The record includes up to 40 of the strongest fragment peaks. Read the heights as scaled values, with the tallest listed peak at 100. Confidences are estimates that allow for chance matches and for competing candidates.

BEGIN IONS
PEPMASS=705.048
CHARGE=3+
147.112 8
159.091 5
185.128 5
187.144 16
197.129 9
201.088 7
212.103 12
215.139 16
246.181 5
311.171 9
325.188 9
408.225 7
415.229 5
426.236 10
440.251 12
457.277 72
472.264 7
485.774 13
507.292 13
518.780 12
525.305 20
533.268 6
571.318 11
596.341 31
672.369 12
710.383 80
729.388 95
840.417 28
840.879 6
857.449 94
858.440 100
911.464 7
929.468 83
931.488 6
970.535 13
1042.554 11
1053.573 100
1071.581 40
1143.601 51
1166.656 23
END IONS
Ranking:
1. (cam)-APVTVANFITLAEGTNPNVK (prob. 0.70)
Peak identities:
ion	m/z
y1	147.112
y2	246.181
y4	457.277
y5	571.318
y6	672.369
y7	729.388
y8	858.440
y9	929.468
y10	1042.554
y11	1143.601
b3	325.188
b4	426.236
b5	525.305
b6	596.341
b7	710.383
b8	857.449
b9	970.535
b10	1071.581
y4-NH3	440.251
y9-H2O	911.464
b4-H2O	408.225
b5-H2O	507.292
b8-NH3	840.417
b10-H2O	1053.573
b11-H2O	1166.656
LA internal	185.128
IT-CO internal	187.144
PV internal	197.129
AE internal	201.088
NP internal	212.103
IT internal	215.139
PNV internal	311.171

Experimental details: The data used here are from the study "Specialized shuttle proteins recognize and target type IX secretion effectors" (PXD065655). In terms of species, the sample is from Flavobacterium johnsoniae. The digestion used trypsin. Instrument = Q Exactive Plus. Where isotope peaks gave a fragment's charge, it was converted to its singly charged m/z.